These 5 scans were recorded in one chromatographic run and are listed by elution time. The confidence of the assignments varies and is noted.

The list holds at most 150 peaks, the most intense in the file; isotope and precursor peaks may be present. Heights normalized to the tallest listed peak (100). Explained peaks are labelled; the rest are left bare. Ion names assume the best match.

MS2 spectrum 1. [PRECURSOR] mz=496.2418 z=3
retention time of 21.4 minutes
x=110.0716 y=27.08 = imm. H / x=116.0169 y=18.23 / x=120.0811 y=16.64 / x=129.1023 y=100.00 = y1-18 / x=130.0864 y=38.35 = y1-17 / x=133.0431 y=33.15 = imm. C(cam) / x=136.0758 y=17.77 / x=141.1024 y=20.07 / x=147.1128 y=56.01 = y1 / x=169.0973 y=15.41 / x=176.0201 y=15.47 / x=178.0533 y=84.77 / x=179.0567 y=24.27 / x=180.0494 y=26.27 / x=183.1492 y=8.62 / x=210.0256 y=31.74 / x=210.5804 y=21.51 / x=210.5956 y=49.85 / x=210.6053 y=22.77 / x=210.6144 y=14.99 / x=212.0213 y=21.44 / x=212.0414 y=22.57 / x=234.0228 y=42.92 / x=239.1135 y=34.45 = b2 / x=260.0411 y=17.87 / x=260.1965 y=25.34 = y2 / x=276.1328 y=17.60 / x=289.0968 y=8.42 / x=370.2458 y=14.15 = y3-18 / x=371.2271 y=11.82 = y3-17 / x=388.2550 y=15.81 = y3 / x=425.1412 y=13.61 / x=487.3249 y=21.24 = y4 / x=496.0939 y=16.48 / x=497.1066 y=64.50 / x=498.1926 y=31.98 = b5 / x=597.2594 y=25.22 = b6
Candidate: THSDGVNC(cam)QVQIK with an M+1 precursor (99%)
Elemental formula: C60H100N20O22S; Theoretical neutral mass: 1484.7042 Da; Share of listed intensity explained: 41%; Order not shown by the fragments: T1-H2, S3-G5, N7-Q9

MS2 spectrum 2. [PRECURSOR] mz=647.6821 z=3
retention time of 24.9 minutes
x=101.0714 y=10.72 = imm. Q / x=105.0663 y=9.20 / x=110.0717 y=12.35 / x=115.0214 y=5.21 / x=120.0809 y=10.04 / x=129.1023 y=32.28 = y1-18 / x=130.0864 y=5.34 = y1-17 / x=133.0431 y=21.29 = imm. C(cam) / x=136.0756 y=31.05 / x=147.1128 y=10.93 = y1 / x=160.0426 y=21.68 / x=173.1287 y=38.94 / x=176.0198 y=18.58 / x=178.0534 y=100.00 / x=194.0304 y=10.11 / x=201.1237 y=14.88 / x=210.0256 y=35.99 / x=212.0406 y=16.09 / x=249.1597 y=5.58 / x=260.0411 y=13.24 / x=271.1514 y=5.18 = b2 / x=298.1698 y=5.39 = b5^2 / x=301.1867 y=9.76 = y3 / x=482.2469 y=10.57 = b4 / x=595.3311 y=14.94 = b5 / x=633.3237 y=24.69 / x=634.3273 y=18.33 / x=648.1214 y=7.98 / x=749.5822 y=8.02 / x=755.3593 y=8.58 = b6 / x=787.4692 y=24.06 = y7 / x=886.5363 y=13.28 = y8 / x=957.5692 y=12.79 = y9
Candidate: NRPNIC(cam)TQAVSTK(cam)LGPK (70%)

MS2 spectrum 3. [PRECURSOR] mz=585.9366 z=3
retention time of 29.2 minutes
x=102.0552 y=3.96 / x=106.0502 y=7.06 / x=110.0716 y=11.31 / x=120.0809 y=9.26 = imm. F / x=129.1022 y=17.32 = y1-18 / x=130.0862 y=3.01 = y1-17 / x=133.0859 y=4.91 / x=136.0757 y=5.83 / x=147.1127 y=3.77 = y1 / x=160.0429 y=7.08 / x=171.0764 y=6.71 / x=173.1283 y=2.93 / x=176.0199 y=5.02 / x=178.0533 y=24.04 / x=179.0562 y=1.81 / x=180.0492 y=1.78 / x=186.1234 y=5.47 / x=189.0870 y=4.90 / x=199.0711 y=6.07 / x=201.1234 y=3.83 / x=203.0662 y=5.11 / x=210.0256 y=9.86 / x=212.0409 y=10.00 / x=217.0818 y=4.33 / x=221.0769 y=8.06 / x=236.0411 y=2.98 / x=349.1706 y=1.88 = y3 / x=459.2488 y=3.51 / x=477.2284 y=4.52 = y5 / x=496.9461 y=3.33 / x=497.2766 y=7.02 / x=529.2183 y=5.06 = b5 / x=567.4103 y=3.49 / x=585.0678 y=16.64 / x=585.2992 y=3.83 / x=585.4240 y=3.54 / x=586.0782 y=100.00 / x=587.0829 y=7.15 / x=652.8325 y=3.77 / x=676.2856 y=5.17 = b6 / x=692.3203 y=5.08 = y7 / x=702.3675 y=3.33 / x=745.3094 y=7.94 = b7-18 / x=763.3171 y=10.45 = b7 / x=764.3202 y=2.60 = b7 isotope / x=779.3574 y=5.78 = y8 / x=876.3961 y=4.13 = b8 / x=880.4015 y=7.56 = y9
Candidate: C(pyrocam)RSAAFSITSSQGASDK (70%)

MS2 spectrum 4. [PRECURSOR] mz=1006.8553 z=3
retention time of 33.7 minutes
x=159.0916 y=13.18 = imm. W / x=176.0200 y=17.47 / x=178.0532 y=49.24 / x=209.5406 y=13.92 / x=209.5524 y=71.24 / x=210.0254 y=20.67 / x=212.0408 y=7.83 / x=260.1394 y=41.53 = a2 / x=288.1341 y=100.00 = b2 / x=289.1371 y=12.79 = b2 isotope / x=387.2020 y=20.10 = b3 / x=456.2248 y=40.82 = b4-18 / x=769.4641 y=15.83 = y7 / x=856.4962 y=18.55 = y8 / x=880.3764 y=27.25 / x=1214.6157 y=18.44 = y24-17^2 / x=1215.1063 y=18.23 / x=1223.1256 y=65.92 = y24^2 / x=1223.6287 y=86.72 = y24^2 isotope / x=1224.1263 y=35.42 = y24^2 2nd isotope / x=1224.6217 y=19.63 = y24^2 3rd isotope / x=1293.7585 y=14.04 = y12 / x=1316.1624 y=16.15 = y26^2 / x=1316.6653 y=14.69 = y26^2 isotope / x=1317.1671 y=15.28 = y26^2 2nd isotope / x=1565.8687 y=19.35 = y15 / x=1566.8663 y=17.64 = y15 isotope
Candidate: TWVSVPEGSGHVTN(deam)GNTPINISPNARLAK with an M+1 precursor (90%)
Elemental formula: C131H209N39O43; Theoretical neutral mass: 3016.5366 Da; Share of listed intensity explained: 72%; Source protein: VWFD domain-containing protein (BOX15_Mlig026350g1, A0A267GUZ7); Protein positions: 4710-4738; Order not shown by the fragments: T1-W2, S4-V5, P6-N14, G15-T17, P18-I21, P23-K29

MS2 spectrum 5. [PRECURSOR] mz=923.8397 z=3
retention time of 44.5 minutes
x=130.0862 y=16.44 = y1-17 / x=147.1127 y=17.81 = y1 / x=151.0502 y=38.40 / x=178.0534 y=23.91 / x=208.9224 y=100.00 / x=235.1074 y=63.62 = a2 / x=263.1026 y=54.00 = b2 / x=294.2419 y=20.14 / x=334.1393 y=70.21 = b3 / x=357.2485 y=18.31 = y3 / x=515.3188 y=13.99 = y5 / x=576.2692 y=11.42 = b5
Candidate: DFALEIVTPDASRLRPFPLDGTPLK with an M+1 precursor (90%)
Elemental formula: C127H202N32O37; Theoretical neutral mass: 2767.4909 Da; Share of listed intensity explained: 59%; Order not shown by the fragments: D1-F2, L4-E5, I6-D20, G21-T22, P23-L24

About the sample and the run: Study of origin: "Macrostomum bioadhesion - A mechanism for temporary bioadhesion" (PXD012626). Sample: Macrostomum lignano. Experimental condition: strain: DV1; material: adhesive footprints. Digestion was done with trypsin. Spectra were recorded on Q Exactive using HCD fragmentation.